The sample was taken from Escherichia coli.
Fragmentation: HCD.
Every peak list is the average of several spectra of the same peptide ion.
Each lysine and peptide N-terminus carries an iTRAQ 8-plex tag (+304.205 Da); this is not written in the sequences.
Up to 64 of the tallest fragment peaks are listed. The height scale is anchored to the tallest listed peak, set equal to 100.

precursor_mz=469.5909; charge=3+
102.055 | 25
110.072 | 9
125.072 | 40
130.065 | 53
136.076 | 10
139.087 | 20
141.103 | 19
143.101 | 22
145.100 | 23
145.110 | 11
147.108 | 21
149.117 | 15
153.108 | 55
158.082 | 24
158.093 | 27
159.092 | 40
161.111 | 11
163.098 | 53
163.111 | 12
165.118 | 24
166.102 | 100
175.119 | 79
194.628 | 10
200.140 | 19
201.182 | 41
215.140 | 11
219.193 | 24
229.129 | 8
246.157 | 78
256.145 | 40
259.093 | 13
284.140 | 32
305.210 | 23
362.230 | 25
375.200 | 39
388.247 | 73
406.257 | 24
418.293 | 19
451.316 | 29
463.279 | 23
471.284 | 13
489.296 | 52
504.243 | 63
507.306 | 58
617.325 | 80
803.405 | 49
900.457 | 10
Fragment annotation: 617.325 [y5]; 175.119 [y1]; 246.157 [y2]; 504.243 [y4]; 507.306 [b2]; 489.296 [b2-H2O]; 803.405 [y6]; 159.092 [W immonium]; 375.200 [y3]; 158.093 [y1-NH3]; 102.055 [E immonium]; 406.257 [b1]; 305.210 [whole tag]; 900.457 [y7]; 229.129 [y2-NH3]
Hits:
#1 TTPWLEEAR (0.99)
PTMs: only the fixed ones | Formula: C56[13C]7H99N16[15N]O19 | Calculated mass: 1405.7508 Da | Bonds covered: 8 of 8 | Taxon: Escherichia coli | Order not fixed by the main ion series: none